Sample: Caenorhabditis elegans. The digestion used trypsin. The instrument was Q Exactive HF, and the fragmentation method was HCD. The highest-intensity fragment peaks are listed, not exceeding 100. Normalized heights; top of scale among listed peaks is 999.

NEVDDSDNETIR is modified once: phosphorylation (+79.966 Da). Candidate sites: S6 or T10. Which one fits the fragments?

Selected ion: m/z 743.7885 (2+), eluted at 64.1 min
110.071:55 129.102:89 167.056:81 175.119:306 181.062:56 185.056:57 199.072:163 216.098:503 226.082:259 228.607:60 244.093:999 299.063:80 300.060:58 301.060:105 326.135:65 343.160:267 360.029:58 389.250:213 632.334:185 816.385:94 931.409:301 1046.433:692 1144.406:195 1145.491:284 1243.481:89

The modification lies on S6, hence NEVDDS[+79.9663]DNETIR. Agreement with y3 at 389.250 and y5 at 632.334 is found for S6 but not for T10.

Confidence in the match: 99%
Fragment matches: y1 175.119; a2 216.098; b2-H2O 226.082; b2 244.093; b3-NH3 326.135; b3 343.160; y3 389.250; y5 632.334; y7-H3PO4 816.385; y8-H3PO4 931.409; y9-H3PO4 1046.433; y9 1144.406; y10 1243.481